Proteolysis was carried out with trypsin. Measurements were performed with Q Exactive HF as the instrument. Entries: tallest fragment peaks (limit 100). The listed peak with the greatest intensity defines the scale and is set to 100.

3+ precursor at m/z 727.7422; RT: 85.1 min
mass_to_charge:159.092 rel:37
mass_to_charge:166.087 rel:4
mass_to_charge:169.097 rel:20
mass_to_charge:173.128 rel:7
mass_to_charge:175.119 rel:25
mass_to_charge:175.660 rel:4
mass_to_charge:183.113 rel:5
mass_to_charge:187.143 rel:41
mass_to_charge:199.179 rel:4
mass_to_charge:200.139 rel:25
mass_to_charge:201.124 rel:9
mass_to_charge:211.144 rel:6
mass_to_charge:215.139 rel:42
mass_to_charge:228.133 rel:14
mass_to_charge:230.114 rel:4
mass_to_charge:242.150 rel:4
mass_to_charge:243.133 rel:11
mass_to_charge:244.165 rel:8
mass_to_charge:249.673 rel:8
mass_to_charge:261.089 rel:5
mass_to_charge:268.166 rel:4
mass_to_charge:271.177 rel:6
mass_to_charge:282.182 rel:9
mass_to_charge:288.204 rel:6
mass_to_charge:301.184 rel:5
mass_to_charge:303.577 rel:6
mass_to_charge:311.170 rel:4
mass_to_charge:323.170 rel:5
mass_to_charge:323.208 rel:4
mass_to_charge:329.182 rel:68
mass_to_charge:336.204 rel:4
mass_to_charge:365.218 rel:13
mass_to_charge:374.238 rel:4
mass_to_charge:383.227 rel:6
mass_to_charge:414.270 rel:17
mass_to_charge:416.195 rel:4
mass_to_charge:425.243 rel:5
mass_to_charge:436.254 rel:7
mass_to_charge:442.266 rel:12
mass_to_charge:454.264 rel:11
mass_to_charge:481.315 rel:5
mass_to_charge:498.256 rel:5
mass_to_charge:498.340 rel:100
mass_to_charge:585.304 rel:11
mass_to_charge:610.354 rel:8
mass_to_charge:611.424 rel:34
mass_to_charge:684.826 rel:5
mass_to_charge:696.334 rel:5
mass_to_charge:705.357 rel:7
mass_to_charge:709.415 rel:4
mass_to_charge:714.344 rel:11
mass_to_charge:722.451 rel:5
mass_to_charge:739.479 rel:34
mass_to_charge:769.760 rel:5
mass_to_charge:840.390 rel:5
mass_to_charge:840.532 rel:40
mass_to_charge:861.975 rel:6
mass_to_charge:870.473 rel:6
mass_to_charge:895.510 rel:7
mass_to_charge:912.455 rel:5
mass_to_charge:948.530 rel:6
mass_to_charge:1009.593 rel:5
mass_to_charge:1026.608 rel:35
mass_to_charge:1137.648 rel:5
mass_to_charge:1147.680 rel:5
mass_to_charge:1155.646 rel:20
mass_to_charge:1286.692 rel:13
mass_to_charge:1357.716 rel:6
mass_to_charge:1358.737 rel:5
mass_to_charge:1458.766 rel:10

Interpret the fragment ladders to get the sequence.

The precursor at m/z 727.7422, charge 3+, has a neutral mass of 2180.205 Da.

The y ladder begins at 19.018 (water plus a proton) and is read from the C-terminus:
y1 175.119: +156.101 = R
y2 288.204: +113.085 = L/I
y4 498.340: +210.136 = tentatively L/I + P, order unknown
y5 611.424: +113.084 = L/I
y6 739.479: +128.055 = Q
y7 840.532: +101.053 = T
y8 1026.608: +186.076 = W
y9 1155.646: +129.038 = E
y10 1286.692: +131.046 = M
y11 1357.716: +71.024 = A
y12 1458.766: +101.050 = T
Delta mass, final y ion to intact peptide (MH+): 722.45 = an unresolved gap

b ions: N-terminus first, starting mass one proton (1.007):
b2 215.139: +214.132 = tentatively L/I + T, order unknown
b3 329.182: +114.043 = N
b4 442.266: +113.084 = L/I
b6 610.354: +168.088 = tentatively A + P, order unknown

Given the precursor mass, the b ion at 610.354 and the y ion at 1458.766 break bonds that are 113.10 apart: L/I

Sequence with mass gaps: [214.132 Da]NL[168.088 Da]LTAMEWTQL[210.136 Da]LR. L stands for leucine or isoleucine, which have the same mass.

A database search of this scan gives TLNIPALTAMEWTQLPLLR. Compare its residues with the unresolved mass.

- TL: calculated 214.132, observed 214.132
- PA: calculated 168.090, observed 168.088
- PL: calculated 210.137, observed 210.136
Calculated mass 2180.203 Da; observed 2180.205 Da.

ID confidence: almost certain
Assignments: 175.12 is y1 | 288.20 is y2 | 498.34 is y4 | 249.67 is y4^2 | 611.42 is y5 | 739.48 is y6 | 840.53 is y7 | 1026.61 is y8 | 1155.65 is y9 | 1286.69 is y10 | 1357.72 is y11 | 1458.77 is y12 | 870.47 is y15^2 | 215.14 is b2 | 329.18 is b3 | 442.27 is b4 | 610.35 is b6 | 271.18 is y2-NH3 | 481.32 is y4-NH3 | 722.45 is y6-NH3 | 1009.59 is y8-NH3 | 1137.65 is y9-H2O | 861.98 is y15-NH3^2 | 311.17 is b3-H2O | 425.24 is b4-NH3 | 187.14 is a2 | 301.18 is a3 | 414.27 is a4 | 169.10 is internal PA | 200.14 is internal LN-CO | 211.14 is internal IP | 228.13 is internal LN | 230.11 is internal TQ | 242.15 is internal QL | 261.09 is internal ME | 282.18 is internal IPA | 383.23 is internal PALT | 416.20 is internal WTQ | 454.26 is internal PALTA | 585.30 is internal PALTAM | 159.09 is imm(W)